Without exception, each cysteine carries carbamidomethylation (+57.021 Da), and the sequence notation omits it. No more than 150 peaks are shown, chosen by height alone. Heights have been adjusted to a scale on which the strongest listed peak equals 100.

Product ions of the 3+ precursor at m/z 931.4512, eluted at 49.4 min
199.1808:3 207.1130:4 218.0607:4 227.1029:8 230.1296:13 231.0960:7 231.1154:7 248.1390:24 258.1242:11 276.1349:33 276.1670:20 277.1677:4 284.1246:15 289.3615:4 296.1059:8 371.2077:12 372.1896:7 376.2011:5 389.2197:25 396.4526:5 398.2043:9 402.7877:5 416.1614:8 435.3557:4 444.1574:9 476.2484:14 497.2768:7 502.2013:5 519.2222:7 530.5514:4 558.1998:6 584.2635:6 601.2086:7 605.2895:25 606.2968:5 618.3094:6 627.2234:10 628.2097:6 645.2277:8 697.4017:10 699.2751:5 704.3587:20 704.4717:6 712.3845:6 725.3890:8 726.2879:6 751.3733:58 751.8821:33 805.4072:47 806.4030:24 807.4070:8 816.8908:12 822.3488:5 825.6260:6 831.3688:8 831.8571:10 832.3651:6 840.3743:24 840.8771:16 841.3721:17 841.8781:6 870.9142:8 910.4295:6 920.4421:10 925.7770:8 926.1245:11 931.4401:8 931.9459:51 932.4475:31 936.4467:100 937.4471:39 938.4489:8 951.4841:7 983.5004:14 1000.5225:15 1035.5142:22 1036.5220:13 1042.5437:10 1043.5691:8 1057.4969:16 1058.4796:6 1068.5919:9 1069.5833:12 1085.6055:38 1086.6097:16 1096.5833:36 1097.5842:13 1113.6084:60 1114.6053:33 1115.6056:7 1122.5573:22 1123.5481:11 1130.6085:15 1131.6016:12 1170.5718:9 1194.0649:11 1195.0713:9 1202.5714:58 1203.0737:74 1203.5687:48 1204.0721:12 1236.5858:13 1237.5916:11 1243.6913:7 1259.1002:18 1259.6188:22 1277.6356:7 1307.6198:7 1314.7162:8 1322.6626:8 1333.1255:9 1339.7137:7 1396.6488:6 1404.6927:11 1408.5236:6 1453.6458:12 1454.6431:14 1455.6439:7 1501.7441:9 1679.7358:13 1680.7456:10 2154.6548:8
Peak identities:
mz,ion
218.0607,int. GC
227.1029,int. PE
231.0960,int. ET
231.1154,int. VM
248.1390,a2
258.1242,b2-H2O
276.1349,b2
276.1670,y2
277.1677,y2 isotope
284.1246,int. PEG
371.2077,b3-H2O
372.1896,b3-NH3
389.2197,b3
444.1574,int. PEGC
476.2484,y4
558.1998,int. PEGCN
605.2895,y5
606.2968,y5 isotope
645.2277,int. PEGCNS
704.3587,y6
712.3845,b6-NH3
805.4072,y7
831.3688,y15-H2O 2+
831.8571,y15-NH3 2+
832.3651,y15-NH3 2+ isotope
840.3743,y15 2+
840.8771,y15 2+ isotope
841.3721,y15 2+ 2nd isotope
841.8781,y15 2+ 3rd isotope
870.9142,b16-NH3 2+
920.4421,b17-NH3 2+
925.7770,precursor-NH3 3+
936.4467,y8
937.4471,y8 isotope
938.4489,y8 2nd isotope
983.5004,b9-NH3
1000.5225,b9
1035.5142,y9
1036.5220,y9 isotope
1096.5833,b10-NH3
1097.5842,b10-NH3 isotope
1113.6084,b10
1114.6053,b10 isotope
1115.6056,b10 2nd isotope
1122.5573,y10
1194.0649,y22-NH3 2+
1202.5714,y22 2+
1203.0737,y22 2+ isotope
1203.5687,y22 2+ 2nd isotope
1204.0721,y22 2+ 3rd isotope
1236.5858,y11
1237.5916,y11 isotope
1259.1002,b23 2+
1339.7137,b12
1453.6458,y13
1454.6431,y13 isotope
1455.6439,y13 2nd isotope
1679.7358,y15
1680.7456,y15 isotope
Likeliest peptide: QFLPSRPSSIPEGCNSVMTVEAETR
Confidence: 0.99
Formula: C117H190N34O41S2 | Monoisotopic mass: 2791.3269 Da | Bonds covered: 14 of 24 | Precursor neutral mass: 2791.332 Da

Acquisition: Digested with trypsin. Spectra were acquired by HCD fragmentation.